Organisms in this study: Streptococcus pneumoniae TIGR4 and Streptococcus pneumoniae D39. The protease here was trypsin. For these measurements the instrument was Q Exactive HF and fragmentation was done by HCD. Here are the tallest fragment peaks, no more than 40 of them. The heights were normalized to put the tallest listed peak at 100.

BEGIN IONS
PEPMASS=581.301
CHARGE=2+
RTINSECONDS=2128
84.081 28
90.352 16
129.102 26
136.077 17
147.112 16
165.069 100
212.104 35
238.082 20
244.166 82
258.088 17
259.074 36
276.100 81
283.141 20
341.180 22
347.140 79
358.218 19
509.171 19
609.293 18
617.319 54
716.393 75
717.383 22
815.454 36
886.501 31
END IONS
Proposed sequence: M(ox)QAVVGTTNPK (confidence 99%)
Formula: C48H84N14O17S | Matched intensity: 73% | Protein's organism: Streptococcus pneumoniae | Residues whose order the peaks leave open: M1-Q2, G6-N9
Peak annotations: [(84.08, "K-NH3 immonium"), (129.10, "y1-H2O"), (147.11, "y1"), (212.10, "b2-CH4SO"), (244.17, "y2"), (258.09, "b2-H2O"), (259.07, "b2-NH3"), (276.10, "b2"), (283.14, "b3-CH4SO"), (341.18, "y3-NH3"), (347.14, "b3"), (617.32, "y6"), (716.39, "y7"), (815.45, "y8"), (886.50, "y9")]